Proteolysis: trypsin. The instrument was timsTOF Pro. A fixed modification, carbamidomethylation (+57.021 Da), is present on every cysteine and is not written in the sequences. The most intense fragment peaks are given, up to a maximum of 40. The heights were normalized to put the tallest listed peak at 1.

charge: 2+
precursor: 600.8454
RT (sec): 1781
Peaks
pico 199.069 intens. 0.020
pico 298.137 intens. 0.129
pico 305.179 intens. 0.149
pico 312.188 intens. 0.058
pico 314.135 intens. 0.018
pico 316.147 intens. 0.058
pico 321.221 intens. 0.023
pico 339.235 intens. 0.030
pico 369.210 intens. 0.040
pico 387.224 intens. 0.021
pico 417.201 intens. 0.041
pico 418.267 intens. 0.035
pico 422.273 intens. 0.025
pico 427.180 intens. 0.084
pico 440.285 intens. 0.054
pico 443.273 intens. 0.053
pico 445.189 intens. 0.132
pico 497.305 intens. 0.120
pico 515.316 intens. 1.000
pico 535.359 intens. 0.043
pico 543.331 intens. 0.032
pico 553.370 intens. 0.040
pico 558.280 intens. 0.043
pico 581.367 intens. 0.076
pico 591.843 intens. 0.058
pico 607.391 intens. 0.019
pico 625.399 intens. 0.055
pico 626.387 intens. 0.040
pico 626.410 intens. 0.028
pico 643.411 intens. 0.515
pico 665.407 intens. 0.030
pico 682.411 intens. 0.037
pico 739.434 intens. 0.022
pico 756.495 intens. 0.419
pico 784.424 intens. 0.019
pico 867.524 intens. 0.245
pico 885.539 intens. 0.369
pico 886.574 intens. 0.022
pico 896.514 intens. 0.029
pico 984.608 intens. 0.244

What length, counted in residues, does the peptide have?
Residue count: 11.

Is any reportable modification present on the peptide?
Negative.

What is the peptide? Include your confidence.
DTVEIKPITGK [0.99]

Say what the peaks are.
515.316 is y(5), 643.411 is y(6), 756.495 is y(7), 885.539 is y(8), 867.524 is y(8)-H2O, 984.608 is y(9), 305.179 is y(3), 445.189 is b(4), 298.137 is b(3)-H2O, 497.305 is y(5)-H2O, 427.180 is b(4)-H2O, 312.188 is internal PIT, 316.147 is b(3), 591.843 is precursor-H2O++, 625.399 is y(6)-H2O, 440.285 is internal KPIT, 443.273 is y(8)++, 558.280 is b(5), 369.210 is internal PITG, 626.387 is y(6)-NH3, 418.267 is y(4), 543.331 is y(10)++, 339.235 is internal IKP, 896.514 is b(8), 199.069 is b(2)-H2O

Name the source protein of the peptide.
Fibrinogen gamma chain (LOC110534419, A0A060XUK2, Oncorhynchus mykiss), residues 160 to 170 (other genes whose proteins hold it: 2).

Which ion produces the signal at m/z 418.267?
The annotation at m/z 418.267 is y(4), which stands for the last 4 residues (ITGK), charge 1+.

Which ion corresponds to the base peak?
The ion at m/z 515.316 is y(5), corresponding to the last 5 residues (PITGK), charge 1+.

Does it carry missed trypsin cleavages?
There are none.